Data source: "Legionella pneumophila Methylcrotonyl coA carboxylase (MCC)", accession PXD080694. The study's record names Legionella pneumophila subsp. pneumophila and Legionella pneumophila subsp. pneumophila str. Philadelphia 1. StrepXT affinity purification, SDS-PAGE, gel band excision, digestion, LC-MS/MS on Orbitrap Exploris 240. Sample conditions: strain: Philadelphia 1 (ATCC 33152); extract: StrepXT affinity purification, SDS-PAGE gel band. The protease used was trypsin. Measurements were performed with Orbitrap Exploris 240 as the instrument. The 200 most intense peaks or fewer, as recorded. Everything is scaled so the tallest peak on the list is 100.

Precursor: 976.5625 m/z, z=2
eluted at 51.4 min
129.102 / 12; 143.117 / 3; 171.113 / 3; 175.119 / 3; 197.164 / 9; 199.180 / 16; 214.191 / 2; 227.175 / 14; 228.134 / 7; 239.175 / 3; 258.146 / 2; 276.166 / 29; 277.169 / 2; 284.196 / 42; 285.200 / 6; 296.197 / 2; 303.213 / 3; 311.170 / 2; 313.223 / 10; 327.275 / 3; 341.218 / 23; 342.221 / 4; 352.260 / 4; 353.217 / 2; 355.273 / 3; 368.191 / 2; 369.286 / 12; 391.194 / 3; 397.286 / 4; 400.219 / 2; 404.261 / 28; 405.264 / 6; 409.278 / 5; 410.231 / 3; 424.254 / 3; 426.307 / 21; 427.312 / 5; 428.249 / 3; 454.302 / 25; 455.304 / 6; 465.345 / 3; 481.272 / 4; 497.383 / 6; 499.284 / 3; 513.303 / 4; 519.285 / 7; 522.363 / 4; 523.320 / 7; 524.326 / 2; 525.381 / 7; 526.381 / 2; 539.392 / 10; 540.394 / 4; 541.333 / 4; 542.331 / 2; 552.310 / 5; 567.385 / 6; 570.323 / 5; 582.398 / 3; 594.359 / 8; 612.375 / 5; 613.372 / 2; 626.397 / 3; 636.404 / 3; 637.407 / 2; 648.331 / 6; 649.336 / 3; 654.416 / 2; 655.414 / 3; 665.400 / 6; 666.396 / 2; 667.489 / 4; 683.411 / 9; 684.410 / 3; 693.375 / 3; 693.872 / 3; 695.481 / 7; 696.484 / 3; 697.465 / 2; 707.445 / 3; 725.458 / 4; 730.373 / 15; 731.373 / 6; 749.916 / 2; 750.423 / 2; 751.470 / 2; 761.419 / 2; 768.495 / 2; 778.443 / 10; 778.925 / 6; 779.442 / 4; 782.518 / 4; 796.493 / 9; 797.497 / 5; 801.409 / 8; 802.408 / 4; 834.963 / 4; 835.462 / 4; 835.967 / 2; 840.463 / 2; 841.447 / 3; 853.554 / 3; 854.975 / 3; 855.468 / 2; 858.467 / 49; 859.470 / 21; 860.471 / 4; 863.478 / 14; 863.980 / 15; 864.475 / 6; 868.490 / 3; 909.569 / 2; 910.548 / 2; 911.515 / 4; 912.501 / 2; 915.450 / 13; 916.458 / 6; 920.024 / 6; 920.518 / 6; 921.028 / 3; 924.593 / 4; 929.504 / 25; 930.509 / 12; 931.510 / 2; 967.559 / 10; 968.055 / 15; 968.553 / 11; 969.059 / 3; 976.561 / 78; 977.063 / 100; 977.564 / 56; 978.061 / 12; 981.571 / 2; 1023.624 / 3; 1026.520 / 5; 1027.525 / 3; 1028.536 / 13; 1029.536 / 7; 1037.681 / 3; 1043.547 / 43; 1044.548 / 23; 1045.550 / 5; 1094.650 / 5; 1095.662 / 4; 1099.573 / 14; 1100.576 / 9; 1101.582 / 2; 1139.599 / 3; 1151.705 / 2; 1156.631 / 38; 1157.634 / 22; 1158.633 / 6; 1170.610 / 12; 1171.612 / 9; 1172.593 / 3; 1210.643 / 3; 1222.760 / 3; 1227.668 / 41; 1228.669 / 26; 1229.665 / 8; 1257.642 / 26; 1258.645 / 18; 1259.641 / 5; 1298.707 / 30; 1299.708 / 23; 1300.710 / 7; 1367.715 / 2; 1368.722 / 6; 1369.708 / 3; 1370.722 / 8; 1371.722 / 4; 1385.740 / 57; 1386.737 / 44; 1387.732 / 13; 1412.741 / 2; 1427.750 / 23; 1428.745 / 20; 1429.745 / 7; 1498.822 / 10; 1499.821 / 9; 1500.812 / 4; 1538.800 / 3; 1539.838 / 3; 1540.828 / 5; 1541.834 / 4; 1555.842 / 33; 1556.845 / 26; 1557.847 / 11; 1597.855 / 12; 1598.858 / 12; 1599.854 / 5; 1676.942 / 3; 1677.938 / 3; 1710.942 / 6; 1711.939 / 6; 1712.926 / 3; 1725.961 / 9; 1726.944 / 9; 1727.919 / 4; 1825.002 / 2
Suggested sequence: no peptide assigned
Neutral mass: 1951.110 Da